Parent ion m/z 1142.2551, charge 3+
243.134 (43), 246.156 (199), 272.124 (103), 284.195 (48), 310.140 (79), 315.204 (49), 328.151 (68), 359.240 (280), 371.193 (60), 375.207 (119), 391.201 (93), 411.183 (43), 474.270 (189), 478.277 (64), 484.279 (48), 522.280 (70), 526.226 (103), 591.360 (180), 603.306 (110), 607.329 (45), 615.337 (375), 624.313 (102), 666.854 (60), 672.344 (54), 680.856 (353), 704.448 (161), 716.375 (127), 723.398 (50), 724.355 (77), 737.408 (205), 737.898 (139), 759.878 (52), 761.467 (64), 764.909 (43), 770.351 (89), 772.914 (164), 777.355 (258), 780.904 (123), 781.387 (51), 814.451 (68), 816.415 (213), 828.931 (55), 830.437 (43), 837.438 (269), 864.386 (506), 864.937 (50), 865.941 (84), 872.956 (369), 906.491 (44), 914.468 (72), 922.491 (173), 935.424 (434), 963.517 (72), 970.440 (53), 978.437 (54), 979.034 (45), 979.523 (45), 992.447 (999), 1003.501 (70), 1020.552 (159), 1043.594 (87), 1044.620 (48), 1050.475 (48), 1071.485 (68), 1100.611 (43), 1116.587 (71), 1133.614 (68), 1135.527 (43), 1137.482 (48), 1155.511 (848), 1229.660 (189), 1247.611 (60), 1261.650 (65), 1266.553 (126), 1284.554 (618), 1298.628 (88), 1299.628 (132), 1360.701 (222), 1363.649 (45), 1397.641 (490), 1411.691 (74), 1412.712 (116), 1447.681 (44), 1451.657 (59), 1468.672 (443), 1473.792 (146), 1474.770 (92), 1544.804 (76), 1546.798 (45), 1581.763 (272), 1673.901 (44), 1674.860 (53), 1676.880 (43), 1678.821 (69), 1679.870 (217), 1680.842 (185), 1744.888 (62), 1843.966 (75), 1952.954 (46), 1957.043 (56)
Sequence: ILGAHVIGPNAGEMIAEAVIALEYGASC[+71.0371]EDIAR
Estimated probability: 0.90
Elemental formula: C149H242N40O48S2
Calculated mass: 3423.7167 Da
Precursor mass error: +7.8 ppm
Intensity explained: 69%
Cleavages seen: 25 of 32
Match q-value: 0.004
Stretches of unproven order: I1-G3, A4-V6, P9-A11, A32-R33
Annotated peaks: 246.156 [y2 +AR], 359.240 [y3 +I], 474.270 [y4 +D], 603.306 [y5 +E], 777.355 [y6 +C[+71.0371]], 864.386 [y7 +S], 935.424 [y8 +A], 992.447 [y9 +G], 1155.511 [y10 +Y], 1284.554 [y11 +E], 1397.641 [y12 +L], 1468.672 [y13 +A], 1581.763 [y14 +I], 1680.842 [y15 +V], 284.195 [b3 +ILG], 591.360 [b6 +AHV], 704.448 [b7 +I], 761.467 [b8 +G], 1043.594 [b11 +PNA], 1100.611 [b12 +G], 1229.660 [b13 +E], 615.337 [b13++], 1360.701 [b14 +M], 680.856 [b14++], 1473.792 [b15 +I], 737.408 [b15++], 1544.804 [b16 +A], 772.914 [b16++], 837.438 [b17++ +E], 1744.888 [b18 +A], 872.956 [b18++], 1843.966 [b19 +V], 922.491 [b19++], 1957.043 [b20 +I], 979.034 [b20++], 1266.553 [y11-H2O], 1451.657 [y13-NH3], 478.277 [b10-NH3++], 672.344 [b14-NH3++], 828.931 [b17-NH3++], 243.134 [int(LE)], 272.124 [int(AEA)], 371.193 [int(AEAV)]

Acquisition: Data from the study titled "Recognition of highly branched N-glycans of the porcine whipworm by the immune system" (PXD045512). Biological source: Trichuris suis. The study characterises N-glycans of the porcine whipworm Trichuris suis and tests their recognition by lectins, C-reactive protein and infected pig sera using a natural glycan microarray. The deposited LC-MS/MS run is a proteomic identification of a selected SDS-PAGE gel band from worm material. Proteolysis: trypsin. Instrument for these spectra: Q Exactive.